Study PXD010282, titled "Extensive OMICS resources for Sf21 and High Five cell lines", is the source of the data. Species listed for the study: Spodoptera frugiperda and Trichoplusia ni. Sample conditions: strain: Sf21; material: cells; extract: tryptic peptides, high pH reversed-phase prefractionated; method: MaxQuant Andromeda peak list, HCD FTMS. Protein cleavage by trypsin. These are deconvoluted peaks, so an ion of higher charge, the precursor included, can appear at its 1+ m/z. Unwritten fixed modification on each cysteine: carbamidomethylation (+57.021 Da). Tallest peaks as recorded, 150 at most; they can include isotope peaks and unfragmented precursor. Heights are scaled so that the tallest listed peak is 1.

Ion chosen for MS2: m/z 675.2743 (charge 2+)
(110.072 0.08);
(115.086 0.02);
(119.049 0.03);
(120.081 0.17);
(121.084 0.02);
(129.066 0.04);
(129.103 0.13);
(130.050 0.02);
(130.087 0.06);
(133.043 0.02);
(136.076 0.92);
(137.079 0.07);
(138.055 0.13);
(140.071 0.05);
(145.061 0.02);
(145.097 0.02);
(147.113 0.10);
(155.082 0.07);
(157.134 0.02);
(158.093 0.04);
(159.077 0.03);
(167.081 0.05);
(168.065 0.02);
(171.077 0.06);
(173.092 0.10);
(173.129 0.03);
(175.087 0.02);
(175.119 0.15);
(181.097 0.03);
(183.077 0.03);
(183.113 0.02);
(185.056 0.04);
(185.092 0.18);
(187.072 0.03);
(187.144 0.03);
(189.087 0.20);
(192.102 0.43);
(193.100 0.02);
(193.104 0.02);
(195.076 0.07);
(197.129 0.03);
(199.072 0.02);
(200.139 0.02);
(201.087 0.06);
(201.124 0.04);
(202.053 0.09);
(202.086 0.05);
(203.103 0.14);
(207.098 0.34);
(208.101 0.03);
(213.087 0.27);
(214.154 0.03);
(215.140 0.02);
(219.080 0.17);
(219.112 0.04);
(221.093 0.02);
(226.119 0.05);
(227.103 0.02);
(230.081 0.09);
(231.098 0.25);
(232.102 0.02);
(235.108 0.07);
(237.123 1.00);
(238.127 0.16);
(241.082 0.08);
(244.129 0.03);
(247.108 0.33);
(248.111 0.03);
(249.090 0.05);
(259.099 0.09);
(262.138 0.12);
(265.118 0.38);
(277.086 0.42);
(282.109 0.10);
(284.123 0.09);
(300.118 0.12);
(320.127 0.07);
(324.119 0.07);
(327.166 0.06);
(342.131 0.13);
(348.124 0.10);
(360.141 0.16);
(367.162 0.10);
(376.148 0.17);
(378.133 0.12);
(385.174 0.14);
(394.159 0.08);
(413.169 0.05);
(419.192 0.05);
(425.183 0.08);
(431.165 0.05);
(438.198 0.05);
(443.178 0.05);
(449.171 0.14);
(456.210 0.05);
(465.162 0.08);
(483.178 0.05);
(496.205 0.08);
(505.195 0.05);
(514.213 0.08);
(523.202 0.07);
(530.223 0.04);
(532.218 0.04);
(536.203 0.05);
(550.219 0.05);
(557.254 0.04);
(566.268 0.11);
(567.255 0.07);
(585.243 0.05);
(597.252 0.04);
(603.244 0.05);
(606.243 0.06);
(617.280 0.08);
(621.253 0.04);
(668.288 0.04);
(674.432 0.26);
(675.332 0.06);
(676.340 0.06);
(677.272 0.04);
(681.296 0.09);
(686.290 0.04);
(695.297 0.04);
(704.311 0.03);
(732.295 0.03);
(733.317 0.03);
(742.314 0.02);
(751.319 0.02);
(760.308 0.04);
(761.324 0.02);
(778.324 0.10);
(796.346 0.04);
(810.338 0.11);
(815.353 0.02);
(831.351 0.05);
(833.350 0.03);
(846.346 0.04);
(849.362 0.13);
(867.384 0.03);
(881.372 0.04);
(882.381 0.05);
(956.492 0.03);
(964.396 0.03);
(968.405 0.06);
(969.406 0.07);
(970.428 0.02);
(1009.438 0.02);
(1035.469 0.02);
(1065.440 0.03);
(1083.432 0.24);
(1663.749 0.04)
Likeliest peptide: YTEETATAM(+15.99)ETS
Match probability: 99%
Also possible: none close
PTMs: oxidation on M9 | Chemical formula: C54H84N12O26S | Monoisotopic mass: 1348.5340 Da | Precursor mass error: +0.0 ppm | Share of listed intensity explained: 39% | Neutral mass: 1348.534 Da | Order not shown by the fragments: Y1-T2, T5-A6, M9-E10, T11-S12
Peak labels: 207.10 -> y2, 483.18 -> y4, 265.12 -> b2, 394.16 -> b3, 523.20 -> b4, 695.30 -> b6, 796.35 -> b7, 867.38 -> b8, 189.09 -> y2-H2O, 465.16 -> y4-H2O, 536.20 -> y5-H2O, 247.11 -> b2-H2O, 376.15 -> b3-H2O, 505.20 -> b4-H2O, 606.24 -> b5-H2O, 677.27 -> b6-H2O, 778.32 -> b7-H2O, 849.36 -> b8-H2O, 237.12 -> a2, 226.12 -> int. ATA-H2O, 244.13 -> int. ATA, 320.13 -> int. TAM(+15.99), 342.13 -> int. TEE-H2O, 348.12 -> int. AM(+15.99)E, 360.14 -> int. TEE, 378.13 -> int. M(+15.99)ET, 449.17 -> int. TAM(+15.99)E, 136.08 -> immonium Y, 137.08 -> immonium Y 13C, 208.10 -> y2 13C, 238.13 -> a2 13C, 248.11 -> b2-H2O 13C